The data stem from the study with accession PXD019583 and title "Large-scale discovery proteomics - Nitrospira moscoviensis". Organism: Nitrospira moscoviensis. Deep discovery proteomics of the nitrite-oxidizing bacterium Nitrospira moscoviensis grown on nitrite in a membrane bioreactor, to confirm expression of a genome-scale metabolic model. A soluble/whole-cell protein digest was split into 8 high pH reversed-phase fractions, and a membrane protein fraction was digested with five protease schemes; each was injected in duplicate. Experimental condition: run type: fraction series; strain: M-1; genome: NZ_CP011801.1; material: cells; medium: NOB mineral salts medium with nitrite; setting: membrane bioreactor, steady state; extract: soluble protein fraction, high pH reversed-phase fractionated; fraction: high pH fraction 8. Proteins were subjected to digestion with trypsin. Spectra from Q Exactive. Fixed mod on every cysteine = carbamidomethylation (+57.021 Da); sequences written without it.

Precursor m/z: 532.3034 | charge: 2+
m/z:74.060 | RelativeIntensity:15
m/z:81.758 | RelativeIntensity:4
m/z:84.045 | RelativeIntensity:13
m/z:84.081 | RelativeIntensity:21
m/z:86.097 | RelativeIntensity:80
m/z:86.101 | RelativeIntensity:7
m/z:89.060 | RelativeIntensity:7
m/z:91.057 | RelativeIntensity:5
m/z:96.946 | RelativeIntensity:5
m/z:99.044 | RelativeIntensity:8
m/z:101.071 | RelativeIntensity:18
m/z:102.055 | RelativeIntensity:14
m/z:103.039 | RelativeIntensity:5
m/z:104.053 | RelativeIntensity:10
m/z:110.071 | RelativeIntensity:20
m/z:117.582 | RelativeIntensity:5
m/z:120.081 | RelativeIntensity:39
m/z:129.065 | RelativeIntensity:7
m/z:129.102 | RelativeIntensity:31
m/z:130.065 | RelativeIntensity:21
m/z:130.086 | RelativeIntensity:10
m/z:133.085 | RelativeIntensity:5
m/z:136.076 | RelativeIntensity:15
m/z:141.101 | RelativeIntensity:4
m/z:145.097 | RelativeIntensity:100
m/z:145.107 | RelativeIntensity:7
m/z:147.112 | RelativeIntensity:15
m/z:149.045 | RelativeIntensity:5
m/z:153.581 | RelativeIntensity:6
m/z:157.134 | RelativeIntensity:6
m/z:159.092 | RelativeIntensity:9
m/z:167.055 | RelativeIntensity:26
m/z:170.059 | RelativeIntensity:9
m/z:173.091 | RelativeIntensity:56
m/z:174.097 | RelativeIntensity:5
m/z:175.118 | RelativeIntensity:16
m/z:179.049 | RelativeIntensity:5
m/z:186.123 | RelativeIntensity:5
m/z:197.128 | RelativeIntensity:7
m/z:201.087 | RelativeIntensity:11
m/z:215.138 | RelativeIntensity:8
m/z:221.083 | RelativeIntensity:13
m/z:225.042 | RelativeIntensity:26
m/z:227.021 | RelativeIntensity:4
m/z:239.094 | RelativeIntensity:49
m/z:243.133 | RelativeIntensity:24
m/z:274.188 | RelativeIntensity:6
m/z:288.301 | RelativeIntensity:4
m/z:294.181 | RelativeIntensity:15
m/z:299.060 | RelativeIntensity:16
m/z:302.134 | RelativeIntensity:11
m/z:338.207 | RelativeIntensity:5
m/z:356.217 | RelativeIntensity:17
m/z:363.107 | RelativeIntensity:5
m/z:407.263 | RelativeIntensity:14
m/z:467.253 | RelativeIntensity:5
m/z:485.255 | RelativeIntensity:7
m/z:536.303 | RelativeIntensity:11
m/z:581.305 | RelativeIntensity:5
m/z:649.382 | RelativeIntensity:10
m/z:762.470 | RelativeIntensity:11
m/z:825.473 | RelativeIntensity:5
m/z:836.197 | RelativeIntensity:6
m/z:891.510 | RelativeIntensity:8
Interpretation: TAEIIELFK
How sure: very high
Chemical formula: C50H82N10O15 | Share of listed intensity explained: 58% | Backbone bonds with an ion: 7 of 8 | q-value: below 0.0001 | Organism: Nitrospira moscoviensis | Measured neutral mass: 1062.592 Da
Peak annotations:
  145.097 a2
  86.097 imm(L/I)
  173.091 b2
  120.081 imm(F)
  129.102 y1-H2O
  243.133 EI internal
  84.081 imm(K-NH3)
  356.217 EII internal
  147.112 y1
  294.181 y2
  74.060 a1
  407.263 y3
  102.055 imm(E)
  84.045 imm(E-H2O)
  536.303 y4
  302.134 b3
  762.470 y6
  201.087 AE internal
  130.086 y1-NH3
  649.382 y5
  891.510 y7
  215.138 EI-CO internal
  485.255 EIIE internal
  338.207 EII-H2O internal
  174.097 b2 isotope